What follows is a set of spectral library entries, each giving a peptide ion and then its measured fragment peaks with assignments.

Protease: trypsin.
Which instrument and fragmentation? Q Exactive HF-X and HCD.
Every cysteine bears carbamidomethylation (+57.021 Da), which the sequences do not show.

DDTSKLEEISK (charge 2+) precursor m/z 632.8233
102.06 3 imm(E)
129.10 100 y1-H2O+
130.09 13 y1-NH3+
147.11 25 y1+
159.09 3
185.06 3
195.12 3
203.07 5 a2+
212.14 7
213.13 3
216.14 16 y2-H2O+
230.15 22
231.06 13 b2+
234.15 36 y2+
258.15 6
276.16 6
286.11 3
286.14 3
300.95 3
314.10 5 b3-H2O+
332.11 8 b3+
341.19 3
347.23 9 y3+
359.20 10
372.18 3 int(LEE)
401.14 7 b4-H2O+
419.15 2 b4+
423.76 3 y7++
458.27 3 y4-H2O+
462.24 14
467.27 6 y8++
476.28 7 y4+
500.28 3 int(KLEE)
508.79 4 y9-H2O++
517.80 23 y9++
566.30 3 y10-H2O++
574.24 3
575.32 16
575.81 3
582.29 9
587.31 4 y5-H2O+
600.38 4
605.32 11 y5+
613.36 3
614.81 3
623.82 18 parent-H2O++
642.32 3 b6-H2O+
660.33 5 b6+
690.36 5
700.39 3 y6-H2O+
718.41 20 y6+
760.32 2
789.37 4 b7+
803.39 3
805.38 3
846.50 10 y7+
906.43 16
918.42 9 b8+
933.54 11 y8+
1017.46 7
1031.50 5 b9+
1034.59 4 y9+
1035.48 35
1118.53 3 b10+
Confidence in the match: 0.99

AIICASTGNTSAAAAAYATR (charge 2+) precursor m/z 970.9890
129.10 5
157.14 12 a2+
175.12 8 y1+
185.13 25 b2+
201.13 13
227.11 5
229.12 18
232.08 9
243.14 29
254.15 7
274.13 11
276.17 8 y2+
298.22 15 b3+
303.12 5
315.24 5
319.11 6 int(CAS)
325.19 10
330.17 11
342.21 5
345.16 13 int(ICA)
347.21 16 y3+
367.24 7
400.17 15
416.20 15
438.28 6
458.25 8 b4+
458.32 6
501.29 5 a5+
503.24 5
510.27 17 y4+
529.29 11 b5+
563.80 59
581.31 17 y5+
614.33 15
644.39 5
652.35 17 y6+
723.39 16 y7+
741.37 4
772.44 5
792.86 9
794.43 17 y8+
800.37 9
801.38 100
801.87 6
850.91 20
865.46 12 y9+
900.50 6
945.49 13
952.50 23 y10+
1053.55 17 y11+
1126.60 23
1167.59 15 y12+
1202.58 25
1207.59 5 y13-NH3+
1224.61 38 y13+
1316.62 7
1325.66 25 y14+
1376.66 5
1395.67 4 y15-NH3+
1412.69 34 y15+
1455.76 49
1483.73 17 y16+
1601.74 12
1643.77 9 y17+
Confidence in the match: 0.99

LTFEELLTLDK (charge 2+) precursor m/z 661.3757
115.09 5
120.08 100 imm(F)
125.11 8
129.10 11 y1-H2O+
130.09 6 y1-NH3+
133.09 27
142.12 34
143.12 6
147.11 19 y1+
152.11 18
169.14 12
171.11 7
187.15 87 a2+
197.13 21 b2-H2O+
199.11 9
215.14 67 b2+
221.13 32 int(TF-CO)
227.11 14
231.12 6 int(TF-H2O)
244.17 6
249.13 41 int(TF)
259.09 6 int(EE)
262.14 22 y2+
277.12 31 int(FE)
284.13 5
300.95 11
330.17 5 int(TLD)
344.20 19 b3-H2O+
372.18 8 int(EEL)
375.23 18 y3+
378.17 6 int(TFE)
406.17 14 int(FEE)
439.26 5
464.26 7
476.28 49 y4+
491.26 7 b4+
519.25 7 int(FEEL)
542.27 5
554.31 5 y9++
568.30 8
577.31 6
586.32 5
587.31 4
589.36 33 y5+
602.29 7 b5-H2O+
620.30 5 b5+
632.33 5
702.45 31 y6+
715.37 8 b6-H2O+
725.37 5
733.39 7 b6+
813.48 6 y7-H2O+
831.49 51 y7+
833.49 5
875.48 4
927.51 29
942.52 9 y8-H2O+
953.48 5
960.54 53 y8+
1084.58 6
1107.61 74 y9+
1128.60 6
1190.62 5
1208.65 19 y10+
Confidence in the match: 0.99